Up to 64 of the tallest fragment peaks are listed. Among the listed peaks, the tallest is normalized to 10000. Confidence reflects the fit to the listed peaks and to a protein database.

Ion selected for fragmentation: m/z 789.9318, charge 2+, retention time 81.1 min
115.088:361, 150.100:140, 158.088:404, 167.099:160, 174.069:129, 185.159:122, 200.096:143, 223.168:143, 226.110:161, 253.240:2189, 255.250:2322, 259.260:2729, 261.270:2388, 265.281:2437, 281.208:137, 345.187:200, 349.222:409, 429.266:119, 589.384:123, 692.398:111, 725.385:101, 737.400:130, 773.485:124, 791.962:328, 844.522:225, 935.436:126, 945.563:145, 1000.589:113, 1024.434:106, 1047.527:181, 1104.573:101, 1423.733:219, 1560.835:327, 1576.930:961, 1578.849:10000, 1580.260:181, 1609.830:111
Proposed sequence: [TMTpro]-QVIQATAEQMR
Estimated confidence: fairly confident
Other contenders: n/a
Mods: a TMTpro tag on the N-terminus
Elemental formula: C60[13C]7H116N18[15N]2O21S
Error: -1.9 ppm
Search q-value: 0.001
Measured neutral mass: 1577.849 Da
Interpreted peaks:
- y9, 1047.53
- b4, 773.49
- b5, 844.52
- b6, 945.56
- p, 1578.85

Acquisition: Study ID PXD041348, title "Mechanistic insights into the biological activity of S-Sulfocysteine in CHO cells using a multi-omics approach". The sample was taken from Cricetulus griseus. The sample: run type: fraction series; strain: CHO-K1 GS; material: cells; extract: tryptic peptides, high pH reversed-phase fraction; fraction: fraction 3. The sample was digested using trypsin. Instrument | timsTOF Pro.